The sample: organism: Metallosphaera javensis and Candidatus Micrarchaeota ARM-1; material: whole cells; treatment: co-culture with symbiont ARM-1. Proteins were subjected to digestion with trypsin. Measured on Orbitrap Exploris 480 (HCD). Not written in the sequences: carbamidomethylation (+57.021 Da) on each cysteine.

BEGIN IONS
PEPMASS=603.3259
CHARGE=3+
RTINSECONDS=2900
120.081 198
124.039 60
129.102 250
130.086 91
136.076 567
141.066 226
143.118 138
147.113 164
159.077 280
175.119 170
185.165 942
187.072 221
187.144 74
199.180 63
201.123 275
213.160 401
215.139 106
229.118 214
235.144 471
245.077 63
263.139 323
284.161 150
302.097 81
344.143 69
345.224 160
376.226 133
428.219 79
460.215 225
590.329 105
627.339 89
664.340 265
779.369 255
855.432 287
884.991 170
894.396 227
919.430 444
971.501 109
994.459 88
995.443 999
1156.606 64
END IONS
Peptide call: YVLVISTLPGM[+15.9949]EEGKR, 0.90
Modifications: oxidation on M11
Molecular formula: C80H134N20O25S
Intensity explained: 29%
Cleavages seen: 4 of 15
Neutral mass: 1806.956 Da
Order not fixed by the main ion series: Y1-V2, V4-L8, P9-K15
Fragment matches: 175.12 = y1 | 919.43 = y8 | 460.22 = y8^2 | 263.14 = b2 | 376.23 = b3 | 855.43 = y8-CH4SO | 428.22 = y8-CH4SO^2 | 235.14 = a2 | 136.08 = imm Y